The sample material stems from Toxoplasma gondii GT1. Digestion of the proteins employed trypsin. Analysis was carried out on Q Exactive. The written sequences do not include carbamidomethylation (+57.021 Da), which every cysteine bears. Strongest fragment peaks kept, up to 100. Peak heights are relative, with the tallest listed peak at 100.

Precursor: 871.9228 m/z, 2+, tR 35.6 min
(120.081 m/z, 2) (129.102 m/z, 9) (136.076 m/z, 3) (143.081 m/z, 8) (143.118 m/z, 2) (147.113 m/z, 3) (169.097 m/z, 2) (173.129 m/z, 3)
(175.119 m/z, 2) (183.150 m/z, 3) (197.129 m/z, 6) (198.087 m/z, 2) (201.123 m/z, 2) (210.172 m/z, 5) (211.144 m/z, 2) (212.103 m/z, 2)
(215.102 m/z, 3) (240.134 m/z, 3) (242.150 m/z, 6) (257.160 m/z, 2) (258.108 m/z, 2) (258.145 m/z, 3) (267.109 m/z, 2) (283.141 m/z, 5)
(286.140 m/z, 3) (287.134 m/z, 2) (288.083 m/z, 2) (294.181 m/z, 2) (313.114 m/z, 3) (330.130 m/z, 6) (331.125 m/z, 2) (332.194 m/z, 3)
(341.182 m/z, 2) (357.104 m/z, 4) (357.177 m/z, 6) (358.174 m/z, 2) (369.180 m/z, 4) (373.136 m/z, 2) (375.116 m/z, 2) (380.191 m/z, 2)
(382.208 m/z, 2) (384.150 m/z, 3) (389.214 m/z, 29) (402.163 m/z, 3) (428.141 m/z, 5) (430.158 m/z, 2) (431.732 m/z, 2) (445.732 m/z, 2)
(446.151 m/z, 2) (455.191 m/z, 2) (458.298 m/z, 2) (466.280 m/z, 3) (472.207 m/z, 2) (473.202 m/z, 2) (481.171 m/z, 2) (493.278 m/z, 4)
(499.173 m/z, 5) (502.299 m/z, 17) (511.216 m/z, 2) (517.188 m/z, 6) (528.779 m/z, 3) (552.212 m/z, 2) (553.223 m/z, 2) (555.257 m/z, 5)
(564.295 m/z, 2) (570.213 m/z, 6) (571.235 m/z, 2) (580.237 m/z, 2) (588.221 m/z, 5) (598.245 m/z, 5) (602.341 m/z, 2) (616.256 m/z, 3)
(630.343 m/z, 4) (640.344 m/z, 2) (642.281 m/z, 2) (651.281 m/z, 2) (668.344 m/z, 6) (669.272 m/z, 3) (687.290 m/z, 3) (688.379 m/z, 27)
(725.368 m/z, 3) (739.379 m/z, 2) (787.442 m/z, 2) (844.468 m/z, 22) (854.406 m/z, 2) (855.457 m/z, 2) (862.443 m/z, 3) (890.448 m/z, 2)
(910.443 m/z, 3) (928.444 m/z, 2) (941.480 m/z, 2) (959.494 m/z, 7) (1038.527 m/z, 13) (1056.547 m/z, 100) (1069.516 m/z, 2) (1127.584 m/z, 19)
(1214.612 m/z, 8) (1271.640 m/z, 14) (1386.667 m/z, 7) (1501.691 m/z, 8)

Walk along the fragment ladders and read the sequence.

For the precursor at m/z 871.9228 in charge state 2+, the neutral mass is 1741.831 Da.

y ions, from the C-terminus, starting at water plus a proton (19.018):
y1 147.113: +128.095 = K
y3 332.194: +185.081 = a gap (could be A + N, or G + Q, in either order)
y4 389.214: +57.020 = G
y5 502.299: +113.085 = L/I
y6 688.379: +186.080 = W
y7 787.442: +99.063 = V
y8 844.468: +57.026 = G
y9 959.494: +115.026 = tentatively D
y10 1056.547: +97.053 = P
y11 1127.584: +71.037 = A
y12 1214.612: +87.028 = S
y13 1271.640: +57.028 = G
y14 1386.667: +115.027 = D
y15 1501.691: +115.024 = D
Subtract the last y ion from the whole peptide (MH+): 241.15 = a gap (could be L/I + Q, in either order)

b series from the N-terminal end, starting value H+ (1.007):
b2 143.081: +142.074 = tentatively A + A
b3 242.150: +99.069 = V
b4 357.177: +115.027 = D
b5 472.207: +115.030 = D
b7 616.256: +144.049 = a gap (could be G + S, in either order)
b8 687.290: +71.034 = A

The steps fix [142.074]VDDGSAP[115.026]GVWLG[185.081]K, where a mass stands for residues that they leave open. L is written for L/I.

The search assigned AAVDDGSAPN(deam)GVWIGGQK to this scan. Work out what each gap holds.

AA accounts for the 142.074 gap (calc. 142.074).
N(deam) accounts for the 115.026 gap (calc. 115.027).
GQ accounts for the 185.081 gap (calc. 185.080).
Calculated mass 1741.827 Da; observed 1741.831 Da.

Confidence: 99%
Fragment assignments: 1056.547: y10+ | 389.214: y4+ | 688.379: y6+ | 844.468: y8+ | 1127.584: y11+ | 502.299: y5+ | 1271.640: y13+ | 129.102: y1-H2O+ | 1214.612: y12+ | 143.081: b2+ | 1501.691: y15+ | 959.494: y9+ | 1386.667: y14+ | 668.344: internal PN(deam)GVWI | 242.150: b3+ | 330.130: internal VDD | 357.177: b4+ | 555.257: internal PN(deam)GVW | 598.245: b7-H2O+ | 528.779: y10++ | 215.102: internal VD | 147.113: y1+ | 687.290: b8+ | 616.256: b7+ | 332.194: y3+ | 258.145: y2-NH3+ | 286.140: internal AVD | 472.207: b5+ | 787.442: y7+ | 288.083: internal DDG | 169.097: internal AP | 511.216: b6-H2O+ | 257.160: y2-H2O+ | 375.116: internal DDGS | 564.295: y11++ | 331.125: internal DGSA